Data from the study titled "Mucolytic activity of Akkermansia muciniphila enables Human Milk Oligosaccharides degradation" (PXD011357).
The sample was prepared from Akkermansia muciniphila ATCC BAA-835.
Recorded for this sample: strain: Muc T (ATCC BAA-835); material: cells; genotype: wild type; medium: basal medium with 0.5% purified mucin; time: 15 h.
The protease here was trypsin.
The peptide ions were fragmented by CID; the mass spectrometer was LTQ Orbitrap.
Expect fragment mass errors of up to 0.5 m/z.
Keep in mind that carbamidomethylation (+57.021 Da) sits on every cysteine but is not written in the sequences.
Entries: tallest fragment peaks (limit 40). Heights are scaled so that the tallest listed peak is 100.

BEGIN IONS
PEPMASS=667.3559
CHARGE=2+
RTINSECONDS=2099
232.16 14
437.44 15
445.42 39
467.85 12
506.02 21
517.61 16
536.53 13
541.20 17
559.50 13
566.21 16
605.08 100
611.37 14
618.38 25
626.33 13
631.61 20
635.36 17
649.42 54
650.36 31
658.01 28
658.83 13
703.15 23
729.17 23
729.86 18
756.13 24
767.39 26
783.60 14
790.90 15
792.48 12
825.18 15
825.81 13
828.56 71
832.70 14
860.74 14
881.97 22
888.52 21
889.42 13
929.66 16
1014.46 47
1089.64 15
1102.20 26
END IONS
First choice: GYVWVNGINVGR
Posterior probability: 0.90
Competing matches: none
Modified residues: none
Formula: C61H92N18O16
Monoisotopic mass: 1332.6939 Da
Bond coverage: 5 of 11
From protein: Beta-galactosidase (Amuc_0771, B2UQ71)
Organism: Akkermansia muciniphila
Observed mass: 1332.697 Da
Annotated peaks: 605.08 b5 | 828.56 y8 | 1014.46 y9 | 445.42 y4 | 729.17 y7 | 506.02 b4 | 541.20 y5-NH3 | 232.16 y2